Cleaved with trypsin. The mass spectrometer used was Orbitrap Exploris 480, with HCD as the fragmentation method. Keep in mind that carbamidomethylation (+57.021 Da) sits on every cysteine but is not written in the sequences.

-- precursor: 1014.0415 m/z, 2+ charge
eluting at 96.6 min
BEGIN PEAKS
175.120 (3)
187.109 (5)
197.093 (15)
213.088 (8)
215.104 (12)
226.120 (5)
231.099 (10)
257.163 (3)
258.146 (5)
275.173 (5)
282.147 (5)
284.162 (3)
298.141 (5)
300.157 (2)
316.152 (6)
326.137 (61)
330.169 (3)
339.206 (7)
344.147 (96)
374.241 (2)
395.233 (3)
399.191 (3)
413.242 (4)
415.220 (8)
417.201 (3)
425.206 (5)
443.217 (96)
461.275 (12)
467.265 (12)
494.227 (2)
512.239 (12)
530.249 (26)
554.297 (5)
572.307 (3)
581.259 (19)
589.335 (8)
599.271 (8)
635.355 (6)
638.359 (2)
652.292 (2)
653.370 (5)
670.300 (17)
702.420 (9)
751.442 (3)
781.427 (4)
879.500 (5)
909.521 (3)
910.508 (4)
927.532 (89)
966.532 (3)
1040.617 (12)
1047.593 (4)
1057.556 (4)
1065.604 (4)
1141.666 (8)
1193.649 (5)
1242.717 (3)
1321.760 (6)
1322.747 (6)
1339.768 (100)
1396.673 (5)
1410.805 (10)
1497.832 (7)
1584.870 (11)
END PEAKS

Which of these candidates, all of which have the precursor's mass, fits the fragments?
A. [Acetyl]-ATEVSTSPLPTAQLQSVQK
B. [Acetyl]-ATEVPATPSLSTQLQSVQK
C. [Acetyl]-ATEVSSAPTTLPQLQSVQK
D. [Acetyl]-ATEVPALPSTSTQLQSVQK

[Acetyl]-ATEVSSAPTTLPQLQSVQK, listed as C.

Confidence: 99%
Labelled peaks:
187.109	a2
197.093	b2-H2O
213.088	int. TE-H2O
215.104	b2
226.120	int. PQ
231.099	int. TE
257.163	y2-H2O
258.146	y2-NH3
275.173	y2
282.147	int. PTT-H2O
300.157	int. PTT
316.152	a3
326.137	b3-H2O
330.169	int. TEV
339.206	int. LPQ
344.147	b3
374.241	y3
413.242	int. PTTL
415.220	a4
417.201	int. TEVS
425.206	b4-H2O
443.217	b4
461.275	y4
467.265	int. PQLQ
512.239	b5-H2O
530.249	b5
554.297	int. PQLQS
572.307	y5-NH3
589.335	y5
599.271	b6-H2O
638.359	int. PTTLPQ
653.370	int. PQLQSV
702.420	y6
909.521	y8-H2O
910.508	y8-NH3
927.532	y8
1040.617	y9
1141.666	y10
1242.717	y11
1321.760	y12-H2O
1322.747	y12-NH3
1339.768	y12
1410.805	y13
1497.832	y14
1584.870	y15